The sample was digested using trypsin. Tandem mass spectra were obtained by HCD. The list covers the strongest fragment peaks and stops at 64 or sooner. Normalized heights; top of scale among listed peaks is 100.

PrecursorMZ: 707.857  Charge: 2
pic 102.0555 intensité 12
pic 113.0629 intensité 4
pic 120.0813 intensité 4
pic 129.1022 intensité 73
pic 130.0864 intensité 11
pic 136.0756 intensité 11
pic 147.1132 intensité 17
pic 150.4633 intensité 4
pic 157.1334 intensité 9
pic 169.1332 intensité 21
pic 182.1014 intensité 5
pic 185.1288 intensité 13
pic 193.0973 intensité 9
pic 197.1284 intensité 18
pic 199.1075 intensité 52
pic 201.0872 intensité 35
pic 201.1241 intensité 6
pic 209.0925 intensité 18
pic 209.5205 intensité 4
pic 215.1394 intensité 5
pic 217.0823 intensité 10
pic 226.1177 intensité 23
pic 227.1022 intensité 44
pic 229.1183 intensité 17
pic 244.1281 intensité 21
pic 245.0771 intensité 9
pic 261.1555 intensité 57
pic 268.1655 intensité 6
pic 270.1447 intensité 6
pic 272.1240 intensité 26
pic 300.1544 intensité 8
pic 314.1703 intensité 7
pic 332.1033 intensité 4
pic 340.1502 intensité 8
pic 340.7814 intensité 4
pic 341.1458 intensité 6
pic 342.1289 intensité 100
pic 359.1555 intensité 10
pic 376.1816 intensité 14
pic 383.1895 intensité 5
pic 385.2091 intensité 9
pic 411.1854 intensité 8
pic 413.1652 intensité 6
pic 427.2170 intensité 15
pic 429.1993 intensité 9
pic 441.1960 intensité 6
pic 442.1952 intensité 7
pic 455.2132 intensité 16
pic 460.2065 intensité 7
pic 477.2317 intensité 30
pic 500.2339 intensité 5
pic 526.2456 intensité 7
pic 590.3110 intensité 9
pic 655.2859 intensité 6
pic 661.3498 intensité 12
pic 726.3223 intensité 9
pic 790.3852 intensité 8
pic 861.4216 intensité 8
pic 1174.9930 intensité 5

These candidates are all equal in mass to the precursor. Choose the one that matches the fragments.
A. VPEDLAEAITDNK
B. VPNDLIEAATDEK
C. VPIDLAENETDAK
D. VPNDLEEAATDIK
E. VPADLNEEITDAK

Answer: A, VPEDLAEAITDNK. The counts of b and y ions that match are 10 for A, 2 for B, 2 for C, 2 for D and 4 for E.

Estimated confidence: 0.99
Interpreted peaks: 147.11: y1 +K | 261.16: y2 +N | 376.18: y3 +D | 477.23: y4 +T | 590.31: y5 +I | 661.35: y6 +A | 790.39: y7 +E | 861.42: y8 +A | 197.13: b2 +VP | 441.20: b4 +ED | 129.10: y1-18 | 130.09: y1-17 | 244.13: y2-17 | 359.16: y3-17 | 460.21: y4-17 | 169.13: a2 | 272.12: int(AEA) | 300.15: int(DLA) | 314.17: int(LAE) | 342.13: int(PED) | 385.21: int(LAEA) | 429.20: int(EDLA) | 455.21: int(PEDL) | 526.25: int(PEDLA) | 102.06: Imm-E